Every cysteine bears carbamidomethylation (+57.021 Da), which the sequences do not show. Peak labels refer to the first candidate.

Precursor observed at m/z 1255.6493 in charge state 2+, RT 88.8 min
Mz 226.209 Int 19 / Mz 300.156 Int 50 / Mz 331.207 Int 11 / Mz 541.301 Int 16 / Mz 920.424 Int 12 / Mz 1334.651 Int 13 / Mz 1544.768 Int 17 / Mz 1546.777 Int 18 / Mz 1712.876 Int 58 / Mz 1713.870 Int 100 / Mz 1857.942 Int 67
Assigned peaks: 300.156: b3+; 331.207: y3+; 541.301: b5+; 920.424: y9+; 1334.651: y13+; 1544.768: y15+; 1712.876: y17+; 1713.870: y17+ isotope
Proposed peptides:
1. DAILQLGSPAPIVVSEGANTMDVGR 0.90
Calculated mass: 2509.2846 Da | Backbone bonds with an ion: 7 of 24 | Organism: Solanum lycopersicum

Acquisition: The sample is from Solanum lycopersicum. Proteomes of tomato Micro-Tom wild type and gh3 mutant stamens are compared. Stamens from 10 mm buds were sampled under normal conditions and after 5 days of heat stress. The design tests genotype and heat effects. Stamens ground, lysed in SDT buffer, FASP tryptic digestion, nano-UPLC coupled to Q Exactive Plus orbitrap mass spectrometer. Sample details: strain: Micro-Tom; material: stamens from 10 mm floral buds. The enzyme used for digestion was trypsin.